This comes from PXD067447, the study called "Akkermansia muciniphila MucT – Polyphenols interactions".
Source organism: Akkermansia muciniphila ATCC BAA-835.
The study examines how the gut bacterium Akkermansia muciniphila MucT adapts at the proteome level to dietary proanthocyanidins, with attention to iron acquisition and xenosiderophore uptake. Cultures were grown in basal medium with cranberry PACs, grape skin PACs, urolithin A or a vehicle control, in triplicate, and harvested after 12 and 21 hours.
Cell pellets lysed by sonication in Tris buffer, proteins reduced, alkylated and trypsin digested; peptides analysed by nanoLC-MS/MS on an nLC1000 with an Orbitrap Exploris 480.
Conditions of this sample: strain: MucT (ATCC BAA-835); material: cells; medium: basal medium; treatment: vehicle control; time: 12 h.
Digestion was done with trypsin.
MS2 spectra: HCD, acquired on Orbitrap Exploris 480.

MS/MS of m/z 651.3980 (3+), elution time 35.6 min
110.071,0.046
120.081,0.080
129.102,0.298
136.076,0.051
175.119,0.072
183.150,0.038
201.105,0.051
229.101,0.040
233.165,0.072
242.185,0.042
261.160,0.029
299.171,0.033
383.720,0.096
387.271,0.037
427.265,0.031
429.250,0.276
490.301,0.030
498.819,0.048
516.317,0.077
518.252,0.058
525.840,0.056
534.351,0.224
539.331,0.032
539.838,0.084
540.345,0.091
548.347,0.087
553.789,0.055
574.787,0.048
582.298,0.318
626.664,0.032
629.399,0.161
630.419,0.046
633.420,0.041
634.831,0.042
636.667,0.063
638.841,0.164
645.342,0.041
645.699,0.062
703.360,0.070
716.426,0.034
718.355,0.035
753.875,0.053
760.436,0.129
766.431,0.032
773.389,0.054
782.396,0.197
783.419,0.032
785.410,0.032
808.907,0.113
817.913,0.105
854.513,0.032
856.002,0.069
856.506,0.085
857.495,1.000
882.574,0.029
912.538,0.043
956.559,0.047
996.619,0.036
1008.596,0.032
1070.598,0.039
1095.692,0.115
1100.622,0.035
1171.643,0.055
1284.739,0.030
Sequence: KIGQLKLTNVPMLEVLR, probability 99%
Molecular formula: C88H158N24O23S; Mass error: +3.5 ppm; Matched intensity: 50%; Backbone bonds with an ion: 14 of 16; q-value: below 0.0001; Organism: Akkermansia muciniphila; Order taken from the database: G3-Q4, V15-L16
Marked peaks:
175.12,y1
201.11,internal PM-CO
229.10,internal PM
242.19,b2
299.17,internal IGQ
387.27,y3
427.27,b4
429.25,y7²⁺
490.30,b9-NH3²⁺
498.82,b9²⁺
516.32,y4
539.84,b10-NH3²⁺
540.35,b5
548.35,b10²⁺
629.40,y5
760.44,y6
856.00,y15²⁺
856.51,y15²⁺ M+1
857.50,y7
882.57,b8
912.54,y16²⁺
956.56,y8
996.62,b9
1070.60,y9
1095.69,b10
1171.64,y10
1284.74,y11